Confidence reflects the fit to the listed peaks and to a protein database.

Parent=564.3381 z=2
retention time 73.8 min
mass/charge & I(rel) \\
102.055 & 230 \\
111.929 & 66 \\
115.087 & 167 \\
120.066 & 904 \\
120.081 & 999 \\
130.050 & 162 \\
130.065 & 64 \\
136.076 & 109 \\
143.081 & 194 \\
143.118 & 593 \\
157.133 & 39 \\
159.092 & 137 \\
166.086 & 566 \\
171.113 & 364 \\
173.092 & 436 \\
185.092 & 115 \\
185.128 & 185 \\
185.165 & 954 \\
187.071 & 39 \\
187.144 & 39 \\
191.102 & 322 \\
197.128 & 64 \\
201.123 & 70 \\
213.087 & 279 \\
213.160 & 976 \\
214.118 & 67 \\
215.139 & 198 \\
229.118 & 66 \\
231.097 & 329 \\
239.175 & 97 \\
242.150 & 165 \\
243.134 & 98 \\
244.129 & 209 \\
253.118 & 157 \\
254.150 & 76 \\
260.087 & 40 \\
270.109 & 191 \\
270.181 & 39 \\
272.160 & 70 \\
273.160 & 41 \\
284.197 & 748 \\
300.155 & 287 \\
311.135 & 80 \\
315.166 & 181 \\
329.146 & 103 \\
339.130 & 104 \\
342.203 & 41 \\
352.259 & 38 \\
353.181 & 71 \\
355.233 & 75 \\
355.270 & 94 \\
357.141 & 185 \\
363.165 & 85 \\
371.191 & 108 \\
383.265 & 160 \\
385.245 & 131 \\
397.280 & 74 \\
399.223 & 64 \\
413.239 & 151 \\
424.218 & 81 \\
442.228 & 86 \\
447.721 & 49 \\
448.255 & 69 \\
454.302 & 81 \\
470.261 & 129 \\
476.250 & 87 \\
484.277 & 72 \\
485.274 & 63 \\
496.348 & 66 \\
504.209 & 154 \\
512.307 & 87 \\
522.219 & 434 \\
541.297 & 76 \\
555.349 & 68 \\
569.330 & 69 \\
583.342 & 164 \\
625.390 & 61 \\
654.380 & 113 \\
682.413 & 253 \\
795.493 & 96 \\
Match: VLAVLEGIAAAT - 99%
Formula: C51H90N12O16
Precursor error: +1.7 ppm
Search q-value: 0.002
Source protein: Catalase-peroxidase (katG, Q31MN3)
Location: 506-517
Precursor neutral mass: 1126.662 Da
Labelled peaks: 102.055 [y1-H2O] | 120.066 [y1] | 173.092 [y2-H2O] | 185.165 [a2] | 191.102 [y2] | 213.160 [b2] | 214.118 [internal AAA] | 242.150 [internal GIA] | 244.129 [y3-H2O] | 284.197 [b3] | 300.155 [internal LEG] | 315.166 [y4-H2O] | 342.203 [internal VLE] | 355.270 [a4] | 371.191 [internal EGIA] | 383.265 [b4] | 397.280 [internal LAVL] | 399.223 [internal VLEG] | 413.239 [internal AVLE] | 485.274 [y6-H2O] | 496.348 [b5] | 625.390 [b6] | 682.413 [b7] | 795.493 [b8]

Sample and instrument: Sample origin: Synechococcus elongatus PCC 7942 = FACHB-805. The study examines how thylakoid membranes and photosynthetic complexes are formed in the cyanobacterium Synechococcus elongatus PCC 7942. Thylakoid biogenesis was modulated by light: cultures were grown 14 days under growth light or high light, then the high-light culture was moved to low light for 5 days. Thylakoid membrane proteomes were compared across these stages by label-free quantification. Experimental condition: strain: PCC 7942; material: isolated thylakoid membranes; genotype: wild type; medium: BG11; treatment: growth light (40 µmol photons m-2 s-1); time: 14 days. The proteins underwent trypsin digestion. Acquired on Q Exactive.